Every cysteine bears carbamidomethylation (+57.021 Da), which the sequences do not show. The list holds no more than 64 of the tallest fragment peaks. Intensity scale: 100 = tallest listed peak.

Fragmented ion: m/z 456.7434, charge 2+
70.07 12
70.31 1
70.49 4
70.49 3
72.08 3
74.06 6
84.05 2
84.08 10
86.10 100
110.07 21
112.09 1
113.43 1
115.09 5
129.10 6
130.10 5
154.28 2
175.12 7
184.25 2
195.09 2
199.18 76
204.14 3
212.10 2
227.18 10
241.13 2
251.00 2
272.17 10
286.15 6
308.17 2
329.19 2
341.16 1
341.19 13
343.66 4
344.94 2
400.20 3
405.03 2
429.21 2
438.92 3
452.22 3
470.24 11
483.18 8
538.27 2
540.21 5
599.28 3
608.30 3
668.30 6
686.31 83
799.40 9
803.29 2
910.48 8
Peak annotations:
y2: 204.14
y3: 341.19
y4: 470.24
y5: 599.28
y6: 686.31
y6²⁺: 343.66
y7: 799.40
y7²⁺: 400.20
b2: 227.18
y1-H2O: 129.10
y4-H2O: 452.22
y6-H2O: 668.30
a2: 199.18
int(HG): 195.09
int(SEEH): 483.18
imm E-H2O: 84.05
imm K-NH3: 84.08
imm L/I: 86.10
imm H: 110.07
What it could be:
1. LISEEHGK, 0.50
2. IISEEHGK, 0.50
The sequence fits with Ile and with Leu.
Precursor neutral mass: 911.472 Da

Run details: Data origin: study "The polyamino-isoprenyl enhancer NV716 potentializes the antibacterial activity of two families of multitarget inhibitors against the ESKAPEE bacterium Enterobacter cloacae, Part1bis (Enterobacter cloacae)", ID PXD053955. Organism of origin: Enterobacter cloacae. The sample: strain: ATCC 23355; material: cell lysate; extract: streptavidin enrichment of click-labelled proteins. The proteins were cleaved with trypsin. The instrument used was Q Exactive Plus. Fragments with a clear isotope pattern were recalculated as singly charged ions.